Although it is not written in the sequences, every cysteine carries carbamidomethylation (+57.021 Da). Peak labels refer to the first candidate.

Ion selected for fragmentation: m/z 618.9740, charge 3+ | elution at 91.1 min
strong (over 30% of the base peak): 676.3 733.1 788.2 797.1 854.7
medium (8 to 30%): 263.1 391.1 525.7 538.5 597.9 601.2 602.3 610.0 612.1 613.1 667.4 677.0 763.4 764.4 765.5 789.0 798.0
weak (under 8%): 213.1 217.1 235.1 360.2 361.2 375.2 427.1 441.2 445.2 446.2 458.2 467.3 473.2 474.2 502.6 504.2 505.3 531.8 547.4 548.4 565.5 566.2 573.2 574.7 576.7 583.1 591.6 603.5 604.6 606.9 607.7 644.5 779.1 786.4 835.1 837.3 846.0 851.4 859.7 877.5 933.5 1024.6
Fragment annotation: 786.4 y6, 933.5 y7, 467.3 y7 2+, 538.5 y9 2+, 612.1 y10 2+, 676.3 y11 2+, 733.1 y12 2+, 797.1 y13 2+, 854.7 y14 2+, 263.1 b2, 391.1 b3, 504.2 b4, 851.4 b7, 667.4 y11-H2O 2+, 763.4 b6-NH3, 235.1 a2, 613.1 precursor-H2O 3+
Assignment: FDQIEFAAFEM[+15.9949]HILK (99%)
PTMs: oxidation on M11
Calculated mass: 1853.9022 Da
Bonds covered: 9 of 14
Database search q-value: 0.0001
Species: Escherichia coli
Order taken from the database: E10-K15

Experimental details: The sample analysed here came from Escherichia coli. Conditions of this sample: method: C18 nanoLC, Orbitrap Fusion Lumos, positive mode, DDA CID. Protein cleavage by trypsin. Method used for fragmentation: CID. Fragment m/z values are accurate only to about 0.5.